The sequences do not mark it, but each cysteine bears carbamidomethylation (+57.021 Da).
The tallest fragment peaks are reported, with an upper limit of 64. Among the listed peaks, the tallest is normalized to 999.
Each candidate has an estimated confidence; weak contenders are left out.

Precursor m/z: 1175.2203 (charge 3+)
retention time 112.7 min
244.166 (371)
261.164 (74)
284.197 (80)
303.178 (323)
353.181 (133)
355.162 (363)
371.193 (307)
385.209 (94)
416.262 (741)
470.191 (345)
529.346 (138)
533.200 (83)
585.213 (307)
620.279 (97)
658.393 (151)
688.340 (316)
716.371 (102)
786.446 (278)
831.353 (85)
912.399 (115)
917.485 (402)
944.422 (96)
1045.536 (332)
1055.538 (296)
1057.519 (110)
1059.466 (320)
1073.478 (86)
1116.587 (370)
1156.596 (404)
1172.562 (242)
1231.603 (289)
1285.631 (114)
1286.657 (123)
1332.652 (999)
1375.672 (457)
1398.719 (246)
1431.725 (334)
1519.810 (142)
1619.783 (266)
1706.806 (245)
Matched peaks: y2 (303.178); int QEI-H2O (353.181); int EPQ (355.162); int QEI (371.193); y6-NH3(2+) (385.209); y3 (416.262); int PQED (470.191); y4 (529.346); int PQEDD (585.213); y5 (658.393); y12(2+) (716.371); y6 (786.446); b8 (912.399); y7 (917.485); y8 (1045.536); b9 (1059.466); y9 (1116.587); b10 (1172.562); y10 (1231.603); b11 (1285.631); y11 (1332.652); y12 (1431.725); y14 (1619.783); y15 (1706.806)
Proposed sequence: VEPQEDDVFLLCSDGLSGMVTDAQMQEILQR (0.99)
PTMs: only the fixed ones | Chemical formula: C148H239N39O54S3 | Intensity explained: 70% | Bonds covered: 17 of 30 | Neutral mass: 3522.639 Da | Residues the ladder does not order: V1-V8, C12-L16, G18-M19, Q30-R31

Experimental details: This sample is of Myxococcus xanthus DK 1622 origin. Recorded for this sample: strain: DK1622 derivative. The proteins had been digested by trypsin. Acquisition instrument: Q Exactive.